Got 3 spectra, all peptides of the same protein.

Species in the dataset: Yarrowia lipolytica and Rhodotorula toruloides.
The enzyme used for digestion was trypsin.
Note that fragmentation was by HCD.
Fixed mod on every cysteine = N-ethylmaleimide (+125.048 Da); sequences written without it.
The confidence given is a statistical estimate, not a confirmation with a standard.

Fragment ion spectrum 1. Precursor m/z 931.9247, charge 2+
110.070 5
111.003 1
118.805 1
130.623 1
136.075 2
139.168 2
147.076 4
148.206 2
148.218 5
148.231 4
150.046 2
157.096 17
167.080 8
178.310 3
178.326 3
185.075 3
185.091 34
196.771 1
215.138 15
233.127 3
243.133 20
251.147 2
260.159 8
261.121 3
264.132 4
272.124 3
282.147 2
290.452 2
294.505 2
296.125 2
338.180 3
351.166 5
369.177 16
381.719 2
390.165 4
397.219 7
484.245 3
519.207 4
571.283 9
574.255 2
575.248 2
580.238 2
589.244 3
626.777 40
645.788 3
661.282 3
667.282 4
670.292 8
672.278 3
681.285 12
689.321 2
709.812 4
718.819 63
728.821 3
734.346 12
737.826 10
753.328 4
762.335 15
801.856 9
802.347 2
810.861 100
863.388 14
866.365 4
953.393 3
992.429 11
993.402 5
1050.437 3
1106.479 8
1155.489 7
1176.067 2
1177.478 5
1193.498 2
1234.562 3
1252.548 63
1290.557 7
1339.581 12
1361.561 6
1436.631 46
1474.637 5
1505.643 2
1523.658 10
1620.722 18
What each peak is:
* 147.08 = y1+
* 260.16 = y2+
* 397.22 = y3+
* 571.28 = y5+
* 734.35 = y6+
* 863.39 = y7+
* 992.43 = y8+
* 1155.49 = y9+
* 1252.55 = y10+
* 626.78 = y10++
* 1339.58 = y11+
* 670.29 = y11++
* 1436.63 = y12+
* 718.82 = y12++
* 1523.66 = y13+
* 762.34 = y13++
* 1620.72 = y14+
* 810.86 = y14++
* 243.13 = b2+
* 802.35 = b14++
* 661.28 = y11-H2O++
* 709.81 = y12-H2O++
* 1505.64 = y13-H2O+
* 753.33 = y13-H2O++
* 801.86 = y14-H2O++
* 215.14 = a2+
* 157.10 = internal PS-CO
* 167.08 = internal PS-H2O
* 185.09 = internal PS
* 233.13 = internal PY-CO
* 251.15 = internal HL
* 261.12 = internal PY
* 264.13 = internal PSP-H2O
* 272.12 = internal SPS
* 282.15 = internal PSP
* 338.18 = internal SHL
* 369.18 = internal PSPS
* 390.17 = internal PYE
* 519.21 = internal PYEE
* 110.07 = immonium H
* 136.08 = immonium Y
Matches: {"IEPSPSPYEEYSSHLQ": 0.99}

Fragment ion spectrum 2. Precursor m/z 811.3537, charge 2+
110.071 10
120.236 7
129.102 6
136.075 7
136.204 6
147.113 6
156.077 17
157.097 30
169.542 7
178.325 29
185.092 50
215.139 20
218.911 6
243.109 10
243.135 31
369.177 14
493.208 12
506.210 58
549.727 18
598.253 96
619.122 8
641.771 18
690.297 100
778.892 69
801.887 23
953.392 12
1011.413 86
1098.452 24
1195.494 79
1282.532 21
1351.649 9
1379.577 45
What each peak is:
* 156.08 = y1+
* 243.11 = y2+
* 493.21 = y4+
* 1011.41 = y8+
* 506.21 = y8++
* 1098.45 = y9+
* 549.73 = y9++
* 1195.49 = y10+
* 598.25 = y10++
* 1282.53 = y11+
* 641.77 = y11++
* 1379.58 = y12+
* 690.30 = y12++
* 243.14 = b2+
* 215.14 = a2+
* 157.10 = internal PS-CO
* 185.09 = internal PS
* 369.18 = internal PSPS
* 110.07 = immonium H
* 136.08 = immonium Y
Matches: {"IEPSPSPYEEYSSH": 0.99}

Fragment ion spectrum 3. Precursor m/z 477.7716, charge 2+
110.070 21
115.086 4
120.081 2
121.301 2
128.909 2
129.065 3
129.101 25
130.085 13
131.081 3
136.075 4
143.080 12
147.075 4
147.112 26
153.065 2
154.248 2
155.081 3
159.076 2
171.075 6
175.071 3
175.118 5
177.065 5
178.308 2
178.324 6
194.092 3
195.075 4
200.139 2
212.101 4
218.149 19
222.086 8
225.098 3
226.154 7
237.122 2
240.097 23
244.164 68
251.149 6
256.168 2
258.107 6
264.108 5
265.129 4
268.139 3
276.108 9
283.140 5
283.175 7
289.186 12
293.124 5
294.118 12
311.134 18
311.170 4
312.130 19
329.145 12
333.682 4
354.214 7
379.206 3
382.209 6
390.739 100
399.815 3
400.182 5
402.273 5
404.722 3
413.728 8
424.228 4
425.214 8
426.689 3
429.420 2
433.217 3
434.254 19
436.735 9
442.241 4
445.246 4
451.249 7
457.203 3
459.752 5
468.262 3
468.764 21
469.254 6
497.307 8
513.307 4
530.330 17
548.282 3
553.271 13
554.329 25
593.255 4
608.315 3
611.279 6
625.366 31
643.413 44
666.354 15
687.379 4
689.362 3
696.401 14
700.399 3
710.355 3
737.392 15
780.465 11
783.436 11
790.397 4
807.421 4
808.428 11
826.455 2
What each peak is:
* 147.11 = y1+
* 218.15 = y2+
* 289.19 = y3+
* 402.27 = y4+
* 530.33 = y5+
* 643.41 = y6+
* 780.47 = y7+
* 390.74 = y7++
* 434.25 = y8++
* 175.07 = b2+
* 312.13 = b3+
* 425.21 = b4+
* 553.27 = b5+
* 666.35 = b6+
* 333.68 = b6++
* 737.39 = b7+
* 808.43 = b8+
* 404.72 = b8++
* 129.10 = y1-H2O+
* 130.09 = y1-NH3+
* 200.14 = y2-H2O+
* 513.31 = y5-NH3+
* 294.12 = b3-H2O+
* 147.08 = a2+
* 468.76 = prec-H2O++
* 469.25 = prec-NH3++
* 115.09 = internal AA-CO
* 143.08 = internal AA
* 225.10 = internal SH
* 251.15 = internal HL
* 379.21 = internal HLQ
* 110.07 = immonium H
Matches: {"SSHLQLAAK": 0.99}

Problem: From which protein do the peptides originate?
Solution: Small ribosomal subunit protein uS5 (FGENESH: predicted gene_3.548, A0A061AXW8, Rhodotorula toruloides).

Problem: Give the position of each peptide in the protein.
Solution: IEPSPSPYEEYSSH (236-249), IEPSPSPYEEYSSHLQ (236-251), SSHLQLAAK (247-255).

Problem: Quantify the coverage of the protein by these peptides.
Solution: A total of 20 of 258 residues (8%).